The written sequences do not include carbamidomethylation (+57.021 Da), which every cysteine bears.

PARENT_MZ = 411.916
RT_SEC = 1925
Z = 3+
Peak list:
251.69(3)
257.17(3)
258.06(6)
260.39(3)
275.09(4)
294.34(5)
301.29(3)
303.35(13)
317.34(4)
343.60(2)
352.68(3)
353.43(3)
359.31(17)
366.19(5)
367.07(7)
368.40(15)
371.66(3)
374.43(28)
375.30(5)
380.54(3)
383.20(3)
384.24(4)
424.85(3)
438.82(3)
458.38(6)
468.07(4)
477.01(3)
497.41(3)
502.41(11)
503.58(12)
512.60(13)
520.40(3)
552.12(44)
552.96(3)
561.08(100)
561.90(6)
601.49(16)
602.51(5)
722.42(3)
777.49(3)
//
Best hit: LPAHTIVLNAGK 99%
Molecular formula: C56H96N16O15 | Matched intensity: 64% | Cleavages seen: 6 of 11 | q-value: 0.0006 | Precursor neutral mass: 1232.726 Da | Stretches of unproven order: H4-T5, L8-K12
Peaks accounted for:
y11(2+) 561.08
y11-H2O(2+) 552.12
y11(3+) 374.43
y6 601.49
y10(2+) 512.60
y10-H2O(2+) 503.58
y5 502.41
y6 M+1 602.51
b6(2+) 317.34
y9(2+) 477.01
b5 520.40
y6(2+) 301.29

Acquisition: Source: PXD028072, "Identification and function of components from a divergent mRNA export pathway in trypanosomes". Origin (species): Trypanosoma cruzi Dm28c. Recorded for this sample: strain: Dm28c; genotype: wild type. The digesting enzyme was trypsin. The instrument used was LTQ Orbitrap XL ETD. Fragment masses are of low resolution, good to about 0.5 m/z.